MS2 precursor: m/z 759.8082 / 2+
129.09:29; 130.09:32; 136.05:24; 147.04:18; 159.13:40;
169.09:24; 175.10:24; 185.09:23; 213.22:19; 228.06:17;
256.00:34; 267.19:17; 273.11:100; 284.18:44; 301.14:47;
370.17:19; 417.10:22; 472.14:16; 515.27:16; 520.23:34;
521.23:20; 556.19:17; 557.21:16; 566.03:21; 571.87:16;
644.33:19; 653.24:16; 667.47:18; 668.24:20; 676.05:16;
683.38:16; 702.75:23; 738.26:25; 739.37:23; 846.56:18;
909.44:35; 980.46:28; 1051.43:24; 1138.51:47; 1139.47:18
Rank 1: NWS[Phospho]AAGNAFCQAAK - high, 99%
Elemental formula: C62H92N19O22PS
Bonds covered: 9 of 13
Protein: Beta-soluble NSF attachment protein (Napb, P85969)
Species: Rattus norvegicus
Order not shown by the fragments: G6-N7, A8-F9, Q11-A13
Annotation: 147.04 (y1+); 417.10 (y4+); 520.23 (y5+); 738.26 (y7+); 909.44 (y9+); 980.46 (y10+); 1051.43 (y11+); 702.75 (y13++); 301.14 (b2+); 129.09 (y1-H2O+); 130.09 (y1-NH3+); 370.17 (b3-H3PO4+); 683.38 (b7-H3PO4+); 273.11 (a2+); 159.13 (imm W)

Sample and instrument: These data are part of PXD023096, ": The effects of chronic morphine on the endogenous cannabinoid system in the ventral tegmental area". The sample was obtained from Rattus norvegicus. Sample details: strain: Sprague Dawley; material: ventral tegmental area tissue; extract: RIPA lysate, SDS-PAGE in-gel trypsin digest. Instrument used: Orbitrap Fusion Lumos. Fragment tolerance: 0.5 m/z.